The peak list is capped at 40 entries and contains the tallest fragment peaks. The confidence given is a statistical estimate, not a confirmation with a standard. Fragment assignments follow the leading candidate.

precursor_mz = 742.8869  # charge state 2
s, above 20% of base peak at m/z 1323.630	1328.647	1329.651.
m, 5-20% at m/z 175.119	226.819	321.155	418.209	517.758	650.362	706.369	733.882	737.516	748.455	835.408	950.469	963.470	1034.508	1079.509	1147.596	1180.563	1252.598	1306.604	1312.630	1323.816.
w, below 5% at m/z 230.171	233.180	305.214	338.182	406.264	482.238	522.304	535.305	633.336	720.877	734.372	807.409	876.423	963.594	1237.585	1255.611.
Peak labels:
175.119 → y1
305.214 → whole tag
321.155 → y2-NH3
338.182 → y2
406.264 → b1
522.304 → y4
535.305 → b2
633.336 → y5-NH3
650.362 → y5
706.369 → b4
733.882 → precursor-H2O^2
734.372 → precursor-NH3^2
835.408 → b5
876.423 → y7-NH3
950.469 → y8
963.470 → b6
1034.508 → b7
1079.509 → y9
1147.596 → b8
Ranking:
#1 (tmtpro)-TEGNEQAIYR	almost certain, 99%
Formula: C57[13C]7H102N16[15N]2O22 | Precursor error: +0.1 ppm | Explained intensity: 28% | Stretches of unproven order: G3-N4

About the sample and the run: The sample was sourced from Bdellovibrio bacteriovorus HD100. Recorded for this sample: strain: HD100 and K-12 MG1655; material: cell pellet; genotype: wild type; medium: Ca/HEPES buffer. Digestion: trypsin. Acquired on Orbitrap Fusion Lumos.